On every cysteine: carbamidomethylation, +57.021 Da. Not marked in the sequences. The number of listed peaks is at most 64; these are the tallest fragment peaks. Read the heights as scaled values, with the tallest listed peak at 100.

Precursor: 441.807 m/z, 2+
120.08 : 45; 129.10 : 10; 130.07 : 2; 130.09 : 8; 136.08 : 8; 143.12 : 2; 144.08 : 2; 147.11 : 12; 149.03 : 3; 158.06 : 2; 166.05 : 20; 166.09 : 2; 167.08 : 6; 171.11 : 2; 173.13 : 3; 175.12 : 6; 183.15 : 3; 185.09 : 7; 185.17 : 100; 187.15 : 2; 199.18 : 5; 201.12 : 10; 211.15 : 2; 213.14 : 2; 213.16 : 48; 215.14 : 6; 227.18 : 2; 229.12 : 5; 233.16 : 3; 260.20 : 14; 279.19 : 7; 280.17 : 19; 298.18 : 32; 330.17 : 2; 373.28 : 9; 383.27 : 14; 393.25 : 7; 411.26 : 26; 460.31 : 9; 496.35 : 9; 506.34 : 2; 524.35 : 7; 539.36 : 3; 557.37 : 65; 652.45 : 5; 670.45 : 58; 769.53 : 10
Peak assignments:
147.11,y1 +K
260.20,y2 +L
373.28,y3 +L
460.31,y4 +S
557.37,y5 +P
279.19,y5++
670.45,y6 +L
769.53,y7 +V
213.16,b2 +LV
129.10,y1-H2O
130.09,y1-NH3
539.36,y5-H2O
652.45,y6-H2O
185.17,a2
167.08,int(PS-H2O)
173.13,int(SL-CO)
183.15,int(LP-CO)
185.09,int(PS)
199.18,int(LL-CO)
201.12,int(SL)
211.15,int(LP)
227.18,int(LL)
280.17,int(LPS-H2O)
298.18,int(LPS)
411.26,int(LPSL)
Sequence: LVLPSLLK
Match confidence: firm, 99%
Next best: none
Chemical formula: C43H79N9O10
Explained intensity: 76%
Bond coverage: 7 of 7
Residues whose order the peaks leave open: none

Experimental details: The material is from Arabidopsis thaliana. The sample: strain: Col-0; genotype: wild type; material: seedlings (cotyledons); treatment: lincomycin; time: 6 days after sowing; extract: soluble protein fraction. The digesting enzyme was trypsin. Mass spectrometer: Q Exactive.